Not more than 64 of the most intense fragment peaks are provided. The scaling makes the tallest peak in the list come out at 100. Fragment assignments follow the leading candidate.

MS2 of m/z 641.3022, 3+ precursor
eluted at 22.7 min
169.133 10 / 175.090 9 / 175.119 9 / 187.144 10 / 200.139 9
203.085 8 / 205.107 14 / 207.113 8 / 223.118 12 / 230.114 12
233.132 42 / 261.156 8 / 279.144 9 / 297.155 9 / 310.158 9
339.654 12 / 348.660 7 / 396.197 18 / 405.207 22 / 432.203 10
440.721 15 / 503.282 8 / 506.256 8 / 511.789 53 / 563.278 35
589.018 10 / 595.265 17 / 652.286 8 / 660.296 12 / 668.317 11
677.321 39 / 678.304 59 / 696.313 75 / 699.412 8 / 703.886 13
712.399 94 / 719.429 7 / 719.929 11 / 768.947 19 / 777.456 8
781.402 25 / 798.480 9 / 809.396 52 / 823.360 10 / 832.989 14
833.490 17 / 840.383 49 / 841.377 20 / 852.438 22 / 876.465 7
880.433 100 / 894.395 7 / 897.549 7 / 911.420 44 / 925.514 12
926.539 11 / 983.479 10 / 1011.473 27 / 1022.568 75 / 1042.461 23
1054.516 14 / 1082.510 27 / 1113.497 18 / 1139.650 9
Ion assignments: 261.156 y2, 405.207 y4, 506.256 y5, 563.278 y6, 677.321 y7, 840.383 y8, 911.420 y9, 1042.461 y10, 1113.497 y11, 432.203 b4, 595.265 b5, 696.313 b6, 348.660 b6^2+, 809.396 b7, 880.433 b8, 440.721 b8^2+, 1011.473 b9, 1082.510 b10, 660.296 y7-NH3, 823.360 y8-NH3, 894.395 y9-NH3, 678.304 b6-H2O, 339.654 b6-H2O^2+, 396.197 b7-H2O^2+, 668.317 a6, 781.402 a7, 852.438 a8, 983.479 a9, 1054.516 a10, 175.090 int(AM-CO), 203.085 int(AM)
Top candidate: RSGMYTIAMAYNGTGSNK [secure, 99%]
Mods: none
Precursor mass error: +1.3 ppm
Protein: 26S proteasome non-ATPase regulatory subunit 1 (Rpn2, Q9V3P6)
Organism: Drosophila melanogaster

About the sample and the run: The sample was prepared from Drosophila melanogaster. Recorded for this sample: material: ovary; genotype: transgenic Zucchini-TurboID; treatment: bait: Zucchini-TurboID; extract: streptavidin-enriched biotinylated peptides. The digestion used trypsin. MS instrument: Orbitrap Eclipse | fragmentation: HCD.